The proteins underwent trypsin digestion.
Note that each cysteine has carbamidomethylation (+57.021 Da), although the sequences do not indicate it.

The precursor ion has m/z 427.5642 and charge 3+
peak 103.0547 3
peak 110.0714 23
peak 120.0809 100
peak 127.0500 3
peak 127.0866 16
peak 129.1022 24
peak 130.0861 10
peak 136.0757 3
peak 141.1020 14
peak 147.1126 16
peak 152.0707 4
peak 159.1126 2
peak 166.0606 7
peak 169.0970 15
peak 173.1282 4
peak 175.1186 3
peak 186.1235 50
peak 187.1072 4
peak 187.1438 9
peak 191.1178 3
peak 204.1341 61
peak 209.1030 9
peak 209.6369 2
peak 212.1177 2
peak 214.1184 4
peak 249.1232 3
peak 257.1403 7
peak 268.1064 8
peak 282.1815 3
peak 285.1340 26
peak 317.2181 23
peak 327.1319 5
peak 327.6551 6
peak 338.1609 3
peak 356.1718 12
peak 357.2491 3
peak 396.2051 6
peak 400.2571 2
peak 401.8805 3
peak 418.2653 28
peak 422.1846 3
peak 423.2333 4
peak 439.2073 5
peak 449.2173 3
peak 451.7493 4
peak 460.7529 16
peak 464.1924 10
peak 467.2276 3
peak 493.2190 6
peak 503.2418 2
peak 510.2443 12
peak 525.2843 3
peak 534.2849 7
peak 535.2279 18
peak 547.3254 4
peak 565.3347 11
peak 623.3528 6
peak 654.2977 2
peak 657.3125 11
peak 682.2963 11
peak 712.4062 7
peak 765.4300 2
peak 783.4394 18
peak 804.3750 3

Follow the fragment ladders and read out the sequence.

The precursor m/z of 427.5642 at charge 3+ translates to a neutral mass of 1279.671 Da.

The y-ion series, read from the C-terminus, with a start of 19.018 (water plus a proton):
y1 147.1126: +128.0948 = K
y2 204.1341: +57.0215 = G
y3 317.2181: +113.0840 = L/I
y4 418.2653: +101.0472 = T
y5 565.3347: +147.0694 = F
y6 712.4062: +147.0715 = F
y7 783.4394: +71.0332 = A
What is left from the last y ion to MH+: 497.24 = unidentified residues

These singly charged ions give only part of the sequence: [gap 497.24]AFFTLGK. Read L as L or I.

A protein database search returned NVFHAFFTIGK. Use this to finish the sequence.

- NVFH: calculated 497.239, observed 497.24
Its calculated mass is 1279.671 Da, and the precursor gives 1279.671.

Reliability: 0.99
Labelled peaks: 110.0714 [imm(H)]; 120.0809 [imm(F)]; 129.1022 [y1-H2O]; 130.0861 [y1-NH3]; 147.1126 [y1]; 159.1126 [y3++]; 186.1235 [a2]; 187.1072 [y2-NH3]; 204.1341 [y2]; 209.1030 [internal-HA]; 209.6369 [y4++]; 214.1184 [b2]; 249.1232 [internal-FT]; 257.1403 [internal-FH-CO]; 285.1340 [internal-FH]; 317.2181 [y3]; 356.1718 [internal-FHA]; 400.2571 [y4-H2O]; 418.2653 [y4]; 451.7493 [y8-H2O++]; 460.7529 [y8++]; 467.2276 [internal-AFFT]; 503.2418 [internal-FHAF]; 525.2843 [y9-H2O++]; 534.2849 [y9++]; 547.3254 [y5-H2O]; 565.3347 [y5]; 712.4062 [y6]; 765.4300 [y7-H2O]; 783.4394 [y7]